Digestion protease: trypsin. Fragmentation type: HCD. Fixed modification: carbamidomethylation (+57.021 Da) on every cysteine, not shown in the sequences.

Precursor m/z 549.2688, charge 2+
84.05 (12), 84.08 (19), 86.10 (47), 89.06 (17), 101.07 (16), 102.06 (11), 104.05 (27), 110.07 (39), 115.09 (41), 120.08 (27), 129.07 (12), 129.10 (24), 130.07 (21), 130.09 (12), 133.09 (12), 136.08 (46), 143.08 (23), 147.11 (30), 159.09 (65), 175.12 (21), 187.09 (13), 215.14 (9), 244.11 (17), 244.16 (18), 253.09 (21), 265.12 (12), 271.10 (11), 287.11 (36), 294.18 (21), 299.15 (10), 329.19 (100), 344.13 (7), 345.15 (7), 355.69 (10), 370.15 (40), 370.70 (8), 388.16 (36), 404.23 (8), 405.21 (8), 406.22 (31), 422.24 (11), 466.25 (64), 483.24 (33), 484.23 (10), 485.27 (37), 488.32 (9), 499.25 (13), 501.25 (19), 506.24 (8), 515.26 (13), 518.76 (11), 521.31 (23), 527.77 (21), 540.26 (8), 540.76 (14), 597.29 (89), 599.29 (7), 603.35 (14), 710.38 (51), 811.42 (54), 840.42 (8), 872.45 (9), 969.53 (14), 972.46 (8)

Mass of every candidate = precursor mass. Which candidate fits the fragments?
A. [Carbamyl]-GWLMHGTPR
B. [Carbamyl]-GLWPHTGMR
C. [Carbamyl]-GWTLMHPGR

Answer: C
Ion types: b and y; matched: 5 for A, 2 for B and 13 for C.

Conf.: confident
Fragment ions: 86.10 immonium L/I, 104.05 immonium M, 110.07 immonium H, 159.09 immonium W, 175.12 y1, 215.14 internal TL, 287.11 b2, 299.15 y5²⁺, 329.19 y3, 355.69 y6²⁺, 370.15 b3-H2O, 388.16 b3, 406.22 y7²⁺, 466.25 y4, 483.24 b4-H2O, 499.25 y8²⁺, 501.25 b4, 540.26 precursor-H2O²⁺, 597.29 y5, 710.38 y6, 811.42 y7